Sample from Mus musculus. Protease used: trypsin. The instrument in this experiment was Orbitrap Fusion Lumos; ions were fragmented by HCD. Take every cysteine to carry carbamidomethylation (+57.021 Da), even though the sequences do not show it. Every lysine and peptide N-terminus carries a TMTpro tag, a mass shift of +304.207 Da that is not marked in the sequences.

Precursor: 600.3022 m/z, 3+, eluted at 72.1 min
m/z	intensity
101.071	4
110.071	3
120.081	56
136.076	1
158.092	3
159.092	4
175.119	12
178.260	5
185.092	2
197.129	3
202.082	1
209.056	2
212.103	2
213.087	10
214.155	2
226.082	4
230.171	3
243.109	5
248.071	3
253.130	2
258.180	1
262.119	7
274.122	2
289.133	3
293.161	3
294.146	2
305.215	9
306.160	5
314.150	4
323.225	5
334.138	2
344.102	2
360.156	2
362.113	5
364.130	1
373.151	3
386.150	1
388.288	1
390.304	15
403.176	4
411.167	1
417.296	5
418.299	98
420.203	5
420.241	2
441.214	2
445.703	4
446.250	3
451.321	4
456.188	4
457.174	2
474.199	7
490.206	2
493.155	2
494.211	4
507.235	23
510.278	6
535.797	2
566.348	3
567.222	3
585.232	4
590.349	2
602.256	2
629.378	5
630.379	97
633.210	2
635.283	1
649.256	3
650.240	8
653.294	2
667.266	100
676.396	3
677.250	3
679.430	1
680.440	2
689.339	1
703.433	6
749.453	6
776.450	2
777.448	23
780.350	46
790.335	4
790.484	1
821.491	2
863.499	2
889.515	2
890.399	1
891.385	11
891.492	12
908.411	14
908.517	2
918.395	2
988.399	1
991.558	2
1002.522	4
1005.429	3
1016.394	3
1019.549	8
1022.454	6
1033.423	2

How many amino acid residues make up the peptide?
A total of 12 residues.

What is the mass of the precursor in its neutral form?
Multiplying (m/z − 1.00728) by 3 gives a neutral mass of 1797.885 Da.

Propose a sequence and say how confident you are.
LPDFNQICSNMR, 99%

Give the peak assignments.
667.27: y5
418.30: b1
630.38: b3
120.08: Imm-F
780.35: y6
777.45: b4
507.24: y4
390.30: a1
908.41: y7
891.49: b5
175.12: y1
891.39: y7-17
213.09: internal-PD
305.22: cleaved tag
650.24: y5-17
1019.55: b6
262.12: internal-FN
474.20: internal-PDFN
749.45: a4
1022.45: y8
306.16: y2
243.11: internal-NQ
420.20: y3
362.11: internal-CSN
445.70: y7-18^2
101.07: Imm-Q
403.18: y3-17
1002.52: b6-17
649.26: y5-18
1005.43: y8-17
289.13: y2-17
248.07: internal-CS
158.09: y1-17
602.26: internal-PDFNQ
334.14: y5^2
490.21: y4-17
185.09: internal-PD-28
493.16: internal-CSNM
991.56: a6
274.12: internal-IC
863.50: a5
360.16: internal-PDF
344.10: internal-CSN-18
890.40: y7-18
202.08: internal-SN

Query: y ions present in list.
y1, y2, y3, y4, y5, y6, y7 and y8.

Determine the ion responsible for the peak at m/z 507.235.
Peak m/z 507.235 -> y4: the last 4 residues (SNMR), charge 1+.

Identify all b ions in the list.
b1, b3, b4, b5 and b6.